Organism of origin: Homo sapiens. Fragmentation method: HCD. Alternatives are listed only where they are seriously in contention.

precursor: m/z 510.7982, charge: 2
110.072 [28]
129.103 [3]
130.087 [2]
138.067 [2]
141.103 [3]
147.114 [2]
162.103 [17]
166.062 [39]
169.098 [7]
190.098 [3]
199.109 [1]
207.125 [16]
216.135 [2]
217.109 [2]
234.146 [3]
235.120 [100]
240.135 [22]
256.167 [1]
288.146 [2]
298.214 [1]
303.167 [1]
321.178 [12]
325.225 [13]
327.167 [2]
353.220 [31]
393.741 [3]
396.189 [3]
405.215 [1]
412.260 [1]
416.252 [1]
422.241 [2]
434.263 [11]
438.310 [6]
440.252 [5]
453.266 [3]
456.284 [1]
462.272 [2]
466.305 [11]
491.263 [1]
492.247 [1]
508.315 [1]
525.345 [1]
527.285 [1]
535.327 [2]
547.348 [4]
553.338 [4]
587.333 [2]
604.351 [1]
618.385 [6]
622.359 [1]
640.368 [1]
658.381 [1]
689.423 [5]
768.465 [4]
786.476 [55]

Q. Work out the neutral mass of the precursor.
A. 1019.582 Da, i.e. (m/z − 1.00728) × 2.

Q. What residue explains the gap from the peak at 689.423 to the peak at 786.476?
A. The residue mass of proline (P) is 97.053, which matches the gap of 97.053.

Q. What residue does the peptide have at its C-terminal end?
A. K, that is, lysine.

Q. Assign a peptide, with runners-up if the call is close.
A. PHPAALISSK (confidence 99%)

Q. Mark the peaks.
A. imm H 110.072 | y1-H2O 129.103 | y1-NH3 130.087 | int(PA-CO) 141.103 | y1 147.114 | int(PA) 169.098 | a2 207.125 | y2-H2O 216.135 | b2-H2O 217.109 | y2 234.146 | b2 235.120 | int(PAA) 240.135 | int(AAL) 256.167 | int(ALI) 298.214 | y3-H2O 303.167 | y3 321.178 | int(PAAL) 353.220 | y8++ 393.741 | y4-H2O 416.252 | y4 434.263 | y9-H2O++ 453.266 | y9++ 462.272 | int(PAALI) 466.305 | y5 547.348 | int(PAALIS) 553.338 | b6 587.333 | y6 618.385 | y7 689.423 | y8-H2O 768.465 | y8 786.476

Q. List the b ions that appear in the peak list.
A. b2 and b6.

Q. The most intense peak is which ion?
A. The annotation at m/z 235.120 is b2, which stands for the first 2 residues (PH), charge 1+.

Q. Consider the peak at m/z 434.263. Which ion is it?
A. The signal at m/z 434.263 corresponds to y4, namely the last 4 residues (ISSK), charge 1+.